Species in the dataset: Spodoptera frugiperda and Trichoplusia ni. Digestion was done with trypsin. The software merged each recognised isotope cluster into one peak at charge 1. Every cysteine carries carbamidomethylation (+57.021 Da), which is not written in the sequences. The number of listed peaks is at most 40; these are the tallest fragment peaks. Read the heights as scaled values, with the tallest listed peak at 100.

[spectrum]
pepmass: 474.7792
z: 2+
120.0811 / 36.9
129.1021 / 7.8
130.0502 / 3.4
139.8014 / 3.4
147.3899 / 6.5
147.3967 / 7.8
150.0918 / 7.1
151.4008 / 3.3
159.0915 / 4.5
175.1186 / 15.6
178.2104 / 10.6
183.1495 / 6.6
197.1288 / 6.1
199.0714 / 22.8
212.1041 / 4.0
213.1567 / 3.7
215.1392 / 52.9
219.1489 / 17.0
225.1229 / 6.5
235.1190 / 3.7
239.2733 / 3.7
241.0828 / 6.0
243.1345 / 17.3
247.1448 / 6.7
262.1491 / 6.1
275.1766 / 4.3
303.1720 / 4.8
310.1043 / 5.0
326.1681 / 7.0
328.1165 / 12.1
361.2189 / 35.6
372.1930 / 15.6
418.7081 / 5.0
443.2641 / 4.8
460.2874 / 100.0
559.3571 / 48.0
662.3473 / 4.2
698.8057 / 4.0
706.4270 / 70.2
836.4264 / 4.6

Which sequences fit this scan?
ELFVVVSR - secure, 99%

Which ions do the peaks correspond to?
[(175.1186, "y1"), (262.1491, "y2"), (361.2189, "y3"), (460.2874, "y4"), (559.3571, "y5"), (706.4270, "y6"), (243.1345, "b2"), (443.2641, "y4-NH3"), (225.1229, "b2-H2O"), (372.1930, "b3-H2O"), (215.1392, "a2"), (219.1489, "int(FV-CO)"), (247.1448, "int(FV)"), (120.0811, "F immonium")]

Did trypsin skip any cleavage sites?
No.

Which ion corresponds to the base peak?
What appears at m/z 460.2874 is y4, namely the last 4 residues (VVSR), charge 1+.